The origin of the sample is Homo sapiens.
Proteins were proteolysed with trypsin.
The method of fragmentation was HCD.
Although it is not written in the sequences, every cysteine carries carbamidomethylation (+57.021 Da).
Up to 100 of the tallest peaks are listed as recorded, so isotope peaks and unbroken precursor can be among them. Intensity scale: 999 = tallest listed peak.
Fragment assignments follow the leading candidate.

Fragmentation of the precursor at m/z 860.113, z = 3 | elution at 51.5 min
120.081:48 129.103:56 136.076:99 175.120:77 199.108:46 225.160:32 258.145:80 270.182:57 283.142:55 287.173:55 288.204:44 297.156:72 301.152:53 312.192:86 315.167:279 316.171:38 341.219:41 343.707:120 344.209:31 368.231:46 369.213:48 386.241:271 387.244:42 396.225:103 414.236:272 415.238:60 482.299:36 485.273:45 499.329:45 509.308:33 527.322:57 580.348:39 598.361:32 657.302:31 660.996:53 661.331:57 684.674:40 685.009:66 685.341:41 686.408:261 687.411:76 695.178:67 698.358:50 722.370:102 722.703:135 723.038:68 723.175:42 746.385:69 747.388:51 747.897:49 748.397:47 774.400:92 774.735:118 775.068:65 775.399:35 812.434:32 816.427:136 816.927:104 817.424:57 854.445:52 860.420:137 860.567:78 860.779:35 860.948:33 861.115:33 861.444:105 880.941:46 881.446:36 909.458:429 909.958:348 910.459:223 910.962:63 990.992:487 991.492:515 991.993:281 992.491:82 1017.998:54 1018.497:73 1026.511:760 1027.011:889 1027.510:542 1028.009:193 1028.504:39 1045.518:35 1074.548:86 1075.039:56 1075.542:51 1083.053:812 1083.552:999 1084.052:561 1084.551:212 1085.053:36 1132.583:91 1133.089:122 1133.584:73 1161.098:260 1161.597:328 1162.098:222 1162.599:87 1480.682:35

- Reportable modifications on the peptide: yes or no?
  Nope.

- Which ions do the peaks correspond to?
  175.12  y(1) +R
288.20  y(2) +L
686.41  y(6)
343.71  y(6)++
698.36  y(13)++
816.43  y(15)++ +HV
880.94  y(16)++ +E
909.46  y(17)++ +G
990.99  y(18)++ +Y
1026.51  y(19)++ +A
1083.05  y(20)++ +I
1132.58  y(21)++ +V
1161.10  y(22)++ +G
774.40  y(22)+++
258.15  b(3) +SGI
315.17  b(4) +G
414.24  b(5) +V
527.32  b(6) +I
598.36  b(7) +A
1045.52  y(10)-NH3
1018.00  y(19)-NH3++
1074.55  y(20)-NH3++
297.16  b(4)-H2O
396.23  b(5)-H2O
509.31  b(6)-H2O
580.35  b(7)-H2O
287.17  a(4)
386.24  a(5)
499.33  a(6)
854.45  p-NH3+++
270.18  internal IGV
341.22  internal GVIA
120.08  imm(F)
136.08  imm(Y)
316.17  b(4) M+1
344.21  y(6)++ M+1
387.24  a(5) M+1
415.24  b(5) M+1
687.41  y(6) M+1
774.74  y(22)+++ M+1
775.07  y(22)+++ M+2
775.40  y(22)+++ M+3
816.93  y(15)++ M+1
817.42  y(15)++ M+2
881.45  y(16)++ M+1
909.96  y(17)++ M+1
910.46  y(17)++ M+2
910.96  y(17)++ M+3
991.49  y(18)++ M+1
991.99  y(18)++ M+2
992.49  y(18)++ M+3
1018.50  y(19)-NH3++ M+1
1027.01  y(19)++ M+1
1027.51  y(19)++ M+2
1028.01  y(19)++ M+3
1083.55  y(20)++ M+1
1084.05  y(20)++ M+2
1084.55  y(20)++ M+3
1133.09  y(21)++ M+1
1133.58  y(21)++ M+2
1161.60  y(22)++ M+1
1162.10  y(22)++ M+2
1162.60  y(22)++ M+3

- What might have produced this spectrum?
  {"SGIGVIAYGEHVYAVGGFDGANRLR": "99%"}